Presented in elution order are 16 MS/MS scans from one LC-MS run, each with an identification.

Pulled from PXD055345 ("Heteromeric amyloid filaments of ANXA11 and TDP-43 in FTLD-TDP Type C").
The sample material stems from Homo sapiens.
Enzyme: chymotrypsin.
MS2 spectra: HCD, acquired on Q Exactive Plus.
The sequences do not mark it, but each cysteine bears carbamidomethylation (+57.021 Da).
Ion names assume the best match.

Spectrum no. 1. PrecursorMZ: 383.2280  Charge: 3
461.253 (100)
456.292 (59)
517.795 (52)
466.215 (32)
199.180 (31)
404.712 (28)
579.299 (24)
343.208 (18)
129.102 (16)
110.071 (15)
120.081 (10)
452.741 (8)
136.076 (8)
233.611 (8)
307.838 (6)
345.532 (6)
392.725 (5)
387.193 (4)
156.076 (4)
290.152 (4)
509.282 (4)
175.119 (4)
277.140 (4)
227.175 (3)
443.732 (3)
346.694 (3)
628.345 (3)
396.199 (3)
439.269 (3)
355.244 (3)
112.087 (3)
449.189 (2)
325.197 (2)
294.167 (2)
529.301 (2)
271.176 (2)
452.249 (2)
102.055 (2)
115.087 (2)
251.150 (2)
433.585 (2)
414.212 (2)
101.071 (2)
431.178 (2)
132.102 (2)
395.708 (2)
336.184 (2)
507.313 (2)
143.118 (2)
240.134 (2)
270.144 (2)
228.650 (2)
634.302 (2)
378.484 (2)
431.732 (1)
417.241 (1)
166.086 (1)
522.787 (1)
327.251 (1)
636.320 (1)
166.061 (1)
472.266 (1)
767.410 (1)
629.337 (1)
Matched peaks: immonium H = 110.071, immonium R-NH3 = 112.087, y1 = 132.102, a2 = 199.180, b2 = 227.175, y4^2 = 228.650, internal IH = 251.150, y2-NH3 = 271.176, internal HR = 294.167, y8^3 = 307.838, internal PAR = 325.197, y9^3 = 345.532, b6^2 = 346.694, y7^2 = 392.725, y4-NH3 = 439.269, y8-H2O^2 = 452.249, y8-NH3^2 = 452.741, y4 = 456.292, y8^2 = 461.253, internal HRGD = 466.215, y9-NH3^2 = 509.282, y9^2 = 517.795, y6 = 628.345, y7-NH3 = 767.410
Match: IIHRGDPARL (very strong)

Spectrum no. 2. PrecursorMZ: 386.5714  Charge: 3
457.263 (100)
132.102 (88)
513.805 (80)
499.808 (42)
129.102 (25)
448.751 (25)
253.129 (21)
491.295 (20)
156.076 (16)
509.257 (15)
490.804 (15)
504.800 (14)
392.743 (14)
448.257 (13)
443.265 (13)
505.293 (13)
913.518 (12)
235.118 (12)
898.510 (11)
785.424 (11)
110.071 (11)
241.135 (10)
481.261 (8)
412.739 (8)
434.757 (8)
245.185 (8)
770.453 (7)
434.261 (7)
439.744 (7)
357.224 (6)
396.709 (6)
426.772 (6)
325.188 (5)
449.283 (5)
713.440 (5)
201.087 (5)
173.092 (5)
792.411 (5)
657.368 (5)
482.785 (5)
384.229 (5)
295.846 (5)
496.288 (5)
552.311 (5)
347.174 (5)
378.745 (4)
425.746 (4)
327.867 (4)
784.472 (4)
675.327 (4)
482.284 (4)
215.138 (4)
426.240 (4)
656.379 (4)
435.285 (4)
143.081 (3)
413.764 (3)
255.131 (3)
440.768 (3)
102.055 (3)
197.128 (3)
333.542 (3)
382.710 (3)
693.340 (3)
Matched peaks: immonium E = 102.055, y1 = 132.102, internal AA = 143.081, internal TA = 173.092, internal AE = 201.087, y2 = 245.185, b6^2 = 357.224, b7-NH3^2 = 384.229, b7^2 = 392.743, b8-H2O^2 = 448.257, b8-NH3^2 = 448.751, b8^2 = 457.263, b9-H2O^2 = 504.800, b9-NH3^2 = 505.293, b9^2 = 513.805, b6 = 713.440, b7 = 784.472, b8 = 913.518
Match: KQRKTAAELL (strong)
Probably mixed in: HRSGAPSVLPH [z=3] - y1 = 156.076, y2 = 253.129, b5 = 509.257, y5 = 552.311, b7 = 693.340, b8 = 792.411

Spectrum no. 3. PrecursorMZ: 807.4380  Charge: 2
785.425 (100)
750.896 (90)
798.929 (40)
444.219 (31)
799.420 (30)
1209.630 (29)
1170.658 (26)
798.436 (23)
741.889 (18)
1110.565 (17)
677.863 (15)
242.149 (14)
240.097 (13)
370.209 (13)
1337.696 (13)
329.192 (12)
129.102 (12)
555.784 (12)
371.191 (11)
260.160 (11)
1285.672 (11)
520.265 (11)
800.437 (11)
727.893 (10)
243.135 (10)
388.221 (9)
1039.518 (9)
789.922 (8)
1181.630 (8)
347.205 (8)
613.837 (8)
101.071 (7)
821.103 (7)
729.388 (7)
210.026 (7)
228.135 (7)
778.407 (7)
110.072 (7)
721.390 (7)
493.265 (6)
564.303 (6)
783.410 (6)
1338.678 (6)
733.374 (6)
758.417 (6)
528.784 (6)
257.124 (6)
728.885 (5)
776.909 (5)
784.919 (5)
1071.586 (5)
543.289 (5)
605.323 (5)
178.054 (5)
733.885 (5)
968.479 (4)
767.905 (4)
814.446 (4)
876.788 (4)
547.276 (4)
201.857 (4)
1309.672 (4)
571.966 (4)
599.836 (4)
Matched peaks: immonium Q = 101.071, internal VQ = 228.135, y2-H2O = 242.149, y2-NH3 = 243.135, internal QQ = 257.124, y2 = 260.160, b3 = 329.192, y3-H2O = 370.209, y3-NH3 = 371.191, y3 = 388.221, b4 = 444.219, b9^2 = 493.265, b10-NH3^2 = 520.265, b10^2 = 528.784, b5 = 543.289, b11-NH3^2 = 555.784, b11^2 = 564.303, b12-NH3^2 = 605.323, b12^2 = 613.837, b13^2 = 677.863, y13^2 = 721.390, b14-NH3^2 = 733.374, b14^2 = 741.889, b7-NH3 = 783.410, precursor-H2O^2 = 798.436, precursor-NH3^2 = 798.929, b7 = 800.437, y8 = 814.446, b9-NH3 = 968.479, b10-NH3 = 1039.518, y10 = 1071.586, b11-NH3 = 1110.565, y11 = 1170.658, b12-NH3 = 1209.630, y12 = 1285.672, b13-NH3 = 1337.696
Match: TARDVTRGQAAVQQL (very strong)

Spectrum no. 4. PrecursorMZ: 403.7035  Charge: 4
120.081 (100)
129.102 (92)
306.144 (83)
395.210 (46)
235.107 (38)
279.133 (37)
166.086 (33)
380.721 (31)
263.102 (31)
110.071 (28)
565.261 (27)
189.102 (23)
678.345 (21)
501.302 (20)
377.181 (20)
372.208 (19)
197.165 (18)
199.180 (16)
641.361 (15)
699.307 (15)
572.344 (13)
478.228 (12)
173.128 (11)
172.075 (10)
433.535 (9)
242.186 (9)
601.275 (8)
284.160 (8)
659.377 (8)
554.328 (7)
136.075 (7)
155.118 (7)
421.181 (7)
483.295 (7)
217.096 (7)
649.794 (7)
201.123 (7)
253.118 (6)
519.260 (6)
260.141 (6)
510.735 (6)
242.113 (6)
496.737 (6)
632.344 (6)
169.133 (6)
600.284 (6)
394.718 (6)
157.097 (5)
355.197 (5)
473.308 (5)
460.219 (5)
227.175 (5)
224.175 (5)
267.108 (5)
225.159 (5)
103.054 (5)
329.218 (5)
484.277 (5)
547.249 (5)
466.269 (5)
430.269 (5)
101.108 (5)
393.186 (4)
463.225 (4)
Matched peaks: immonium H = 110.071, immonium Y = 136.075, a2 = 199.180, b2 = 227.175, y2 = 279.133, y11^3 = 433.535, y10^2 = 601.275, y11^2 = 649.794, y6 = 699.307
Match: LLSPVEHHPADHPY (strong)

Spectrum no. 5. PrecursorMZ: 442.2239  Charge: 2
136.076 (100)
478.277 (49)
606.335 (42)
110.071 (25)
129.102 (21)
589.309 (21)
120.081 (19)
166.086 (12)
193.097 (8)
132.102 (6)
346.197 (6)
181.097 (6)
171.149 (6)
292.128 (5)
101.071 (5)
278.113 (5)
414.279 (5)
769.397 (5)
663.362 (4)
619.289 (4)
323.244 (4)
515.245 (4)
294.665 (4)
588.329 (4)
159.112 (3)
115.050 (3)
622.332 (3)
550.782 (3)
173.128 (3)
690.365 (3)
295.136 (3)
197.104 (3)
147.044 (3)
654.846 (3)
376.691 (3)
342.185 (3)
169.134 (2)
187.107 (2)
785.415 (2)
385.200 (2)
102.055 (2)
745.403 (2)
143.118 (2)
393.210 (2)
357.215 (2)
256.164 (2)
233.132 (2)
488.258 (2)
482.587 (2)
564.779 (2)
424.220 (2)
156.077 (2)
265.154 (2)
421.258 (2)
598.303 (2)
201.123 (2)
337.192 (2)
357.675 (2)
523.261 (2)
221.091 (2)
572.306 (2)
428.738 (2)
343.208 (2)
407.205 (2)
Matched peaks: immonium Q = 101.071, b2 = 115.050, immonium F = 120.081, immonium Y = 136.076, y1 = 166.086, internal GY-CO = 193.097, internal GY = 221.091, y2 = 265.154, b3 = 278.113, internal YQ = 292.128, internal QGR = 342.185, y6-NH3^2 = 376.691, y6^2 = 385.200, y3 = 421.258, y4 = 478.277, y5-NH3 = 589.309, y5 = 606.335, b6 = 619.289, y6 = 769.397
Match: GGYQGRVF (very strong)

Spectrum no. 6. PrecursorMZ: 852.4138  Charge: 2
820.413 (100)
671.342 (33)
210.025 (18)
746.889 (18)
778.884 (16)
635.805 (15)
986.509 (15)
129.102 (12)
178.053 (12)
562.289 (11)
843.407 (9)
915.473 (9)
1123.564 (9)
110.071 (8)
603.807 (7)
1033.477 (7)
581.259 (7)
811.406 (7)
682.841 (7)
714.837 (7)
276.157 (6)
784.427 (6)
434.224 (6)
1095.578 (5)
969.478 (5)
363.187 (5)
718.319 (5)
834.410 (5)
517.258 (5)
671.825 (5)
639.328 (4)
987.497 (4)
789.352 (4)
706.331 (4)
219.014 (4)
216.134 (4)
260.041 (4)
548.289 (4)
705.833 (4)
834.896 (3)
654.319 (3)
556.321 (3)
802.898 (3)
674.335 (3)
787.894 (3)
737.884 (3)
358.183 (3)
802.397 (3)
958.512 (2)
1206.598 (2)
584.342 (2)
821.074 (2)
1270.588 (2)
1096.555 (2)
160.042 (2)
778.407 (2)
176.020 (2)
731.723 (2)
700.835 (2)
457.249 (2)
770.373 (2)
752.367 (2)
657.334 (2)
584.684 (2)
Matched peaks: immonium H = 110.071, internal SK = 216.134, y2 = 276.157, b3 = 358.183, y3 = 363.187, y4 = 434.224, b4 = 457.249, y5-CH4SO = 517.258, b5 = 556.321, b10^2 = 562.289, y5 = 581.259, b11^2 = 635.805, b6-NH3 = 654.319, b6 = 671.342, b13-H2O^2 = 705.833, b13-NH3^2 = 706.331, b13^2 = 714.837, y6 = 718.319, b14-NH3^2 = 770.373, b14^2 = 778.884, b7 = 784.427, y7 = 789.352, precursor-CH4SO^2 = 820.413, precursor-H2O^2 = 843.407, b8 = 915.473, a9 = 958.512, b9-NH3 = 969.478, b9 = 986.509, y9 = 1033.477, a10 = 1095.578, b10 = 1123.564, b11-CH4SO = 1206.598, b11 = 1270.588
Match: SNRVVDLMAHM[Oxidation]ASKE (very strong)

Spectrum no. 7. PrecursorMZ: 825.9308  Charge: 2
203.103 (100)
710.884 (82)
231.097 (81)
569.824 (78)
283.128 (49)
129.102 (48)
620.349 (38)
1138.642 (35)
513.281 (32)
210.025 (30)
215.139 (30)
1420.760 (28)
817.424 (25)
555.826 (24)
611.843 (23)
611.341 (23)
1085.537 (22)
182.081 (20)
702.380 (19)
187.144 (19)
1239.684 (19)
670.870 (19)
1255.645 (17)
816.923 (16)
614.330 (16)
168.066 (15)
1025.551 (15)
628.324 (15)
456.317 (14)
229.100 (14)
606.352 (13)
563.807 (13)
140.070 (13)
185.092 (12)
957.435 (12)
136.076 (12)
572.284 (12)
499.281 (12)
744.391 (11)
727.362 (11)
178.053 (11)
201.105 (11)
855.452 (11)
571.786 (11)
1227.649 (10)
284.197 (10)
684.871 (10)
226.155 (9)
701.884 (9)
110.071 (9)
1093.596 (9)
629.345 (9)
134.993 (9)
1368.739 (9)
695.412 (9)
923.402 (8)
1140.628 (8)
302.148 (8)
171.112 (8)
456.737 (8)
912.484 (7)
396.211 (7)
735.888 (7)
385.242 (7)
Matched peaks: immonium Y = 136.076, internal GL = 171.112, y1 = 182.081, internal LT-CO = 187.144, internal PM-CO = 201.105, a2 = 203.103, internal LT = 215.139, internal PM = 229.100, b2 = 231.097, y2 = 283.128, internal GLL = 284.197, internal GLLT = 385.242, y3 = 396.211, b10^2 = 571.786, b10^2 13C = 572.284, b11^2 = 628.324, b12^2 = 684.871, y12-H2O^2 = 701.884, y12-NH3^2 = 702.380, y12^2 = 710.884, precursor-H2O^2 = 816.923, precursor-NH3^2 = 817.424, b8 = 957.435, b9 = 1085.537, y9 = 1093.596, a11 = 1227.649, b11 = 1255.645, b12 = 1368.739, y12 = 1420.760
Match: TEPMVRNEKGLLTY (very strong)

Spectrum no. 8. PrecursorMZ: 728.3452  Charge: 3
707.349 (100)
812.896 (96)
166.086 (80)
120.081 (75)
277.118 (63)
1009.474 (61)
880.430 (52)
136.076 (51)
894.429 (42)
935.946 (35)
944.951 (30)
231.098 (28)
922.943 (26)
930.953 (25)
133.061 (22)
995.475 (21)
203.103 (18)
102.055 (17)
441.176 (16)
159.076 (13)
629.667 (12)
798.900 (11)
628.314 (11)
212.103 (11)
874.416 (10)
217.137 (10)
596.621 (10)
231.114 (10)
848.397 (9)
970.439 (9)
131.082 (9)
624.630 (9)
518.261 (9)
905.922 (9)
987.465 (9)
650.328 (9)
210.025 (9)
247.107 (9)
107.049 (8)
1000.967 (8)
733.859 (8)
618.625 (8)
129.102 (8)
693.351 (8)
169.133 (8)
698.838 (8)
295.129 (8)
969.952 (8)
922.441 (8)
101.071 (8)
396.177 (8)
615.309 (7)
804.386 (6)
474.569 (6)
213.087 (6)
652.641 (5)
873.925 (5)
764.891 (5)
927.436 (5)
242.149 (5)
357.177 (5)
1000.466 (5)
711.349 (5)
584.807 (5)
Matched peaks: immonium Q = 101.071, immonium E = 102.055, immonium F = 120.081, a2 = 131.082, immonium Y = 136.076, b2 = 159.076, y1 = 166.086, internal TE-CO = 203.103, internal NP = 212.103, internal TE-H2O = 213.087, internal TE = 231.098, internal QI = 242.149, y2-H2O = 277.118, y2 = 295.129, b4 = 357.177, y3 = 396.177, b10^2 = 584.807, b11^2 = 650.328, b12-NH3^2 = 698.838, b12^2 = 707.349, b14-NH3^2 = 804.386, b14^2 = 812.896, b15^2 = 894.429, b16-H2O^2 = 935.946, b16^2 = 944.951, b17-H2O^2 = 1000.466, b17-NH3^2 = 1000.967, b17^2 = 1009.474
Match: GTPTREQIREMNPNYTEF (very strong)

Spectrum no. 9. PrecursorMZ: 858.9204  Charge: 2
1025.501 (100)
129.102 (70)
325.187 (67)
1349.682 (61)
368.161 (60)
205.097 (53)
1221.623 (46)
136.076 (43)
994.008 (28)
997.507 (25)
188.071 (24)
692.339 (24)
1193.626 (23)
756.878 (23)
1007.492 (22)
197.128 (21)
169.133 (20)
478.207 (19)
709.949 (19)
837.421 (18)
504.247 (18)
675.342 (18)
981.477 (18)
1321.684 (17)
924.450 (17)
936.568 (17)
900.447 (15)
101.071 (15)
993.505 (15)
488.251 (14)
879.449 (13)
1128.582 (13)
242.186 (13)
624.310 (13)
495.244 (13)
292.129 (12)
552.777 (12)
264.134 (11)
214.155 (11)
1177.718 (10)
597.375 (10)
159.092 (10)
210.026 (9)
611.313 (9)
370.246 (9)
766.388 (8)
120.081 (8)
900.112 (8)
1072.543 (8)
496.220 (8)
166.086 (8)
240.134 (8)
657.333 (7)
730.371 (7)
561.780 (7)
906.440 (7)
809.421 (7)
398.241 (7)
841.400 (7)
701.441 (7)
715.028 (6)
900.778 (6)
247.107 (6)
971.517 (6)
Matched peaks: immonium Q = 101.071, immonium Y = 136.076, immonium W = 159.092, internal PV-CO = 169.133, internal PV = 197.128, y1 = 205.097, internal QY-CO = 264.134, internal QY = 292.129, internal PVQ = 325.187, y2 = 368.161, y3-H2O = 478.207, internal PVQY = 488.251, y3 = 496.220, b10-H2O^2 = 504.247, b11-H2O^2 = 552.777, b11^2 = 561.780, b12^2 = 611.313, b13^2 = 675.342, y5 = 692.339, b14^2 = 756.878, b7 = 766.388, b8 = 837.421, b9-H2O = 906.440, b9 = 924.450, a10 = 997.507, b10-H2O = 1007.492, b10 = 1025.501, a12 = 1193.626, b12 = 1221.623, a13 = 1321.684, b13 = 1349.682
Match: RPPNEATASTPVQYW (very strong)

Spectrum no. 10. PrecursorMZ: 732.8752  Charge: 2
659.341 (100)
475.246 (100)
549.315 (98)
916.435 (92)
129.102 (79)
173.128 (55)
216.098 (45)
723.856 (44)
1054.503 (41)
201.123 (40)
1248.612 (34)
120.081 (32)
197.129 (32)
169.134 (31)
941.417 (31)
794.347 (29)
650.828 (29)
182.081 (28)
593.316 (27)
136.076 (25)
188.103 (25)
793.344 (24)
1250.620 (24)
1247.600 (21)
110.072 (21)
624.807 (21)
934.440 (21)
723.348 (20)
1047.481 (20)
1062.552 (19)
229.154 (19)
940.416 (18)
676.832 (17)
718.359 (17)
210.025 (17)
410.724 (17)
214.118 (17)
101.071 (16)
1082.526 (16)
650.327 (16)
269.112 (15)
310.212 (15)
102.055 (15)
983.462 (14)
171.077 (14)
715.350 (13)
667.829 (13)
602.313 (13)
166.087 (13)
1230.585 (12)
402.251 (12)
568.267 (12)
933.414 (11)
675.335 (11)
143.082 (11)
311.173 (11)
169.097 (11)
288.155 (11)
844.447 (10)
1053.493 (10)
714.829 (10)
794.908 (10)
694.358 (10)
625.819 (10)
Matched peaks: immonium E = 102.055, immonium F = 120.081, y1 = 166.087, a2 = 173.128, b2 = 201.123, b3 = 288.155, y6^2 = 410.724, y7^2 = 475.246, y4 = 549.315, b10^2 = 593.316, b11^2 = 650.327, b8 = 916.435, y8-NH3 = 1047.481, y10-NH3 = 1247.600
Match: SLSIDERDLRNF (very strong)

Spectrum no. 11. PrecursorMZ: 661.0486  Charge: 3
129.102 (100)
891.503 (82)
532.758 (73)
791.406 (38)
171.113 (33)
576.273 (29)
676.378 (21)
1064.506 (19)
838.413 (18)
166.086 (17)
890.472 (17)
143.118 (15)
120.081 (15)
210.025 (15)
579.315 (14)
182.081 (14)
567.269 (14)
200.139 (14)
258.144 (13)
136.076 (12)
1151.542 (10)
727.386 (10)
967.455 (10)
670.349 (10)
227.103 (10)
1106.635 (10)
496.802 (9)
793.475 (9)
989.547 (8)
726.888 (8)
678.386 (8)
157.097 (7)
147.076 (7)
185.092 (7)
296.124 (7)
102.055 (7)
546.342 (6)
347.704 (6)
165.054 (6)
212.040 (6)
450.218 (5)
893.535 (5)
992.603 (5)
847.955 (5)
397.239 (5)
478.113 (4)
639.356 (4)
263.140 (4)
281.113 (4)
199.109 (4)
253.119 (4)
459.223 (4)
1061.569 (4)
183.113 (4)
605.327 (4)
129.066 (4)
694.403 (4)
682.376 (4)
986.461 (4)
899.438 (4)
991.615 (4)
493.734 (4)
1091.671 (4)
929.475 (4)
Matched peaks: immonium F = 120.081, y1 = 166.086, b2-NH3 = 183.113, b2 = 200.139, y2 = 263.140, b9^2 = 496.802, b10^2 = 546.342, y6 = 676.378, internal PNIRNV = 694.403, y7 = 791.406, y8 = 890.472, y16^2 = 891.503, b8 = 893.535, y9 = 989.547, b9 = 992.603, b10 = 1091.671
Match: AKPNIRNVVVVDGVRTPF (strong)

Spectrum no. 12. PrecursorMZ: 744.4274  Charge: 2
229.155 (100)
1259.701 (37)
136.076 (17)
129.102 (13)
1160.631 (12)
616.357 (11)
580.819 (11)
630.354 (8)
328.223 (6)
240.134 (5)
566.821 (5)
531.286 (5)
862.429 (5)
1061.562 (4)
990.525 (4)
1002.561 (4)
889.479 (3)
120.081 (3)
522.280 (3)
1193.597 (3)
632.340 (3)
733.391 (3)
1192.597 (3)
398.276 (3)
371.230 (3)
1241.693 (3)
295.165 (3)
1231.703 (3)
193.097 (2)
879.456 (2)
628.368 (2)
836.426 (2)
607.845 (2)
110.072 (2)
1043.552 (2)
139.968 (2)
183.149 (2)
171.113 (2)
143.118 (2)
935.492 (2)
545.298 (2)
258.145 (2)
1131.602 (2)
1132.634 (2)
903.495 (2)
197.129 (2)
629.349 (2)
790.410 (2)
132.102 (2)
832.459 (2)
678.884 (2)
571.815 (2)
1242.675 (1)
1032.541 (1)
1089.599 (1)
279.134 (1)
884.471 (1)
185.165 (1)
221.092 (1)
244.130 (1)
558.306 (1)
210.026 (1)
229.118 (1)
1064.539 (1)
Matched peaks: immonium F = 120.081, y1 = 132.102, internal LG-CO = 143.118, internal LG = 171.113, internal VP = 197.129, y2 = 229.155, b2-H2O = 240.134, b2 = 258.145, y3 = 328.223, b3 = 371.230, internal KAVV = 398.276, b10-H2O^2 = 522.280, b10^2 = 531.286, b11-H2O^2 = 571.815, b11^2 = 580.819, b12^2 = 630.354, b6 = 632.340, b13^2 = 678.884, b7 = 733.391, b8 = 862.429, b9 = 990.525, b10-H2O = 1043.552, b10 = 1061.562, a11 = 1132.634, b11 = 1160.631, a12 = 1231.703, b12-H2O = 1241.693, b12-NH3 = 1242.675, b12 = 1259.701
Match: KELGGFTEKAVVPL (very strong)

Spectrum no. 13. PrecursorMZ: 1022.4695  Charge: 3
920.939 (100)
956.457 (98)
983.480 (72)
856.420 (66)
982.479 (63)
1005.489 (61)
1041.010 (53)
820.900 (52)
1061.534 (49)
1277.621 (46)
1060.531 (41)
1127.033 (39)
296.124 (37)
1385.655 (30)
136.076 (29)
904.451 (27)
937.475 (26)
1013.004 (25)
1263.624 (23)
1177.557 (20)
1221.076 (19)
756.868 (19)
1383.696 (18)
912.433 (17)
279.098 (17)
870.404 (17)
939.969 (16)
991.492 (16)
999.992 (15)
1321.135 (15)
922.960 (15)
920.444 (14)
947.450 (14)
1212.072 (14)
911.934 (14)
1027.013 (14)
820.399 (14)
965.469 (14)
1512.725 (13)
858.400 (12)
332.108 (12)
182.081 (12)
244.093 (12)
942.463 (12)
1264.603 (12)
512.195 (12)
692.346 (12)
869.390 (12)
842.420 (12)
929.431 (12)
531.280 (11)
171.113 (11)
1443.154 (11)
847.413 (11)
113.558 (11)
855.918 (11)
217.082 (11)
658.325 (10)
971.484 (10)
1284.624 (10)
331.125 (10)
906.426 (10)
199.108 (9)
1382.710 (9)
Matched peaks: immonium Y = 136.076, y1 = 182.081, a2 = 217.082, internal AGD = 244.093, y2-NH3 = 279.098, y2 = 296.124, internal SEN = 331.125, y4 = 512.195, b8-H2O = 820.399, b18^2 = 904.451, b9-NH3 = 920.444, b9 = 937.475, b19^2 = 939.969, b20^2 = 1005.489, b21^2 = 1041.010, b23^2 = 1127.033, b24^2 = 1177.557, b25-H2O^2 = 1212.072, b25^2 = 1221.076, b26^2 = 1277.621, b27^2 = 1321.135, b28^2 = 1385.655
Match: EDRPPGSVVPTSAAEASRAMAGDTSLSENY (strong)
Probably mixed in: TPGCSKTHLPGFVEQAEAL [z=2] - b2 = 199.108, y5 = 531.280, b8 = 869.390, b9 = 982.479, y10 = 1060.531

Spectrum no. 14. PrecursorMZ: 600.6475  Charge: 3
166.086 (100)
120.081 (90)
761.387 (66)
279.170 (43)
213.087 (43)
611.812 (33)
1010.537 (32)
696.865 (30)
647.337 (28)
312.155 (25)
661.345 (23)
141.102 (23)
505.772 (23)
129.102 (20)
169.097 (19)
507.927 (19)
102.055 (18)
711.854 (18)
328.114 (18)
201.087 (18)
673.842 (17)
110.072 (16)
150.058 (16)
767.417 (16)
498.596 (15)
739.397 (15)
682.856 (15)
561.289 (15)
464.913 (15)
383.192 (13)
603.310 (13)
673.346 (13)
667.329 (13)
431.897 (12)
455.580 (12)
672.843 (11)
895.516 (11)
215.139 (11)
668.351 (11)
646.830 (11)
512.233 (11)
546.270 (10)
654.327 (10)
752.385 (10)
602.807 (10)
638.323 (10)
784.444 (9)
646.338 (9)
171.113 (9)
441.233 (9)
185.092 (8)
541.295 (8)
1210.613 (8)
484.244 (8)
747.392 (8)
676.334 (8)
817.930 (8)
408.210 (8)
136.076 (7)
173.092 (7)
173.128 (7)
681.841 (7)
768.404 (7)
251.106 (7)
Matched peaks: immonium E = 102.055, immonium F = 120.081, a2 = 141.102, y1 = 166.086, b2 = 169.097, internal VA = 171.113, internal AE-CO = 173.092, internal DP-CO = 185.092, internal AE = 201.087, internal DP = 213.087, y2 = 279.170, internal PDV = 312.155, internal DPD = 328.114, internal PDVA = 383.192, y3 = 408.210, b11^2 = 505.772, internal PDVAE = 512.233, b13-H2O^2 = 602.807, b13-H2O^2 13C = 603.310, b13^2 = 611.812, b8 = 654.327, b14^2 = 661.345, y13-NH3^2 = 672.843, y13-NH3^2 13C = 673.346, y13-NH3^2 13C2 = 673.842, b15^2 = 696.865, b16-H2O^2 = 752.385, b16^2 = 761.387, b9 = 767.417, b17^2 = 817.930, b10 = 895.516, b11 = 1010.537
Match: PAGGRAGSLKDPDVAELF (very strong)

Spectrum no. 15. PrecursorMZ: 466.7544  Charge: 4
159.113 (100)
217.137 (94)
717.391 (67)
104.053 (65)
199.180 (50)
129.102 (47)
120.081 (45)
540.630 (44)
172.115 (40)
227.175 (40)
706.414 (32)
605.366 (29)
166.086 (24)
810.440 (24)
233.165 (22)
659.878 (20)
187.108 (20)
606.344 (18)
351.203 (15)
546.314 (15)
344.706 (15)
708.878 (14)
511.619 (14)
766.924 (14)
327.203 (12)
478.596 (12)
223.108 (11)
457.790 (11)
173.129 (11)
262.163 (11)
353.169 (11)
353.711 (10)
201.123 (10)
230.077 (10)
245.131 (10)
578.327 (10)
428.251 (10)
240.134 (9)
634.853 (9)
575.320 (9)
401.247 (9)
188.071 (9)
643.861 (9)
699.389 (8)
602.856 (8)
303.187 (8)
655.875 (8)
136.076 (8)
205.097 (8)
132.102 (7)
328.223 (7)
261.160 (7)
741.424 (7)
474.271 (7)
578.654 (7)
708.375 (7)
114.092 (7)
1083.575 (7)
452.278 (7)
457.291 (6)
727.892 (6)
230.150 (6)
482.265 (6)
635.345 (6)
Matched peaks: immonium M = 104.053, immonium F = 120.081, internal SV-CO = 159.113, y1 = 166.086, internal LS-CO = 173.129, internal SV = 187.108, internal LS = 201.123, y2-H2O = 205.097, a2 = 217.137, y2 = 223.108, internal DN = 230.077, b2 = 245.131, y3 = 351.203, y12^3 = 478.596, y8^2 = 482.265, y13^3 = 511.619, y14^3 = 540.630, y9^2 = 546.314, y15^3 = 578.327, y10^2 = 602.856, y11^2 = 659.878, y12-NH3^2 = 708.878, y12^2 = 717.391, y13^2 = 766.924, y14^2 = 810.440
Match: MLSVDNLKLRDVEKGF (very strong)

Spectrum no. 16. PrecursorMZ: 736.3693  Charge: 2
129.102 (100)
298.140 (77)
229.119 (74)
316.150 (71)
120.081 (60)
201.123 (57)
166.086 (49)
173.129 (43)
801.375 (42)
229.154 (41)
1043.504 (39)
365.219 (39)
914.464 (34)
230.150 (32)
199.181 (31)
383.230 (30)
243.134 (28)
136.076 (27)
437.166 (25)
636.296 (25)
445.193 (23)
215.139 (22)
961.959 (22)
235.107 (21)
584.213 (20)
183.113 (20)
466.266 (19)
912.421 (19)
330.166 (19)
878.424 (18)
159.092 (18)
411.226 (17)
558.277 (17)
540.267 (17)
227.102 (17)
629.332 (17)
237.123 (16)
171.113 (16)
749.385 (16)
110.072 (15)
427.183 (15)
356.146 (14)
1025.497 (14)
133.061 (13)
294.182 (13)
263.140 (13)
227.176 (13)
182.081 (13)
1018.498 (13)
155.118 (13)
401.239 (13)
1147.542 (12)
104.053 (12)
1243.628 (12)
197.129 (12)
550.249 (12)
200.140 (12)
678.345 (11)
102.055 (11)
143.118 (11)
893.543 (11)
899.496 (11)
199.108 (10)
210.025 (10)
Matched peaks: immonium E = 102.055, immonium F = 120.081, immonium Y = 136.076, internal LG-CO = 143.118, y1 = 166.086, internal LG = 171.113, internal KA = 200.140, a2 = 201.123, internal IE-CO = 215.139, b2 = 229.119, internal TK = 230.150, y2 = 237.123, internal IE = 243.134, b3-H2O = 298.140, b3 = 316.150, internal SIE = 330.166, y3 = 365.219, b4-H2O = 411.226, internal GDYT = 437.166, internal DSIE = 445.193, y4 = 466.266, b5-H2O = 540.267, b5 = 558.277, y5 = 629.332, y7 = 801.375, y8 = 914.464, y9-H2O = 1025.497, y9 = 1043.504, y11 = 1243.628
Match: LDSIELGDYTKAF (very strong)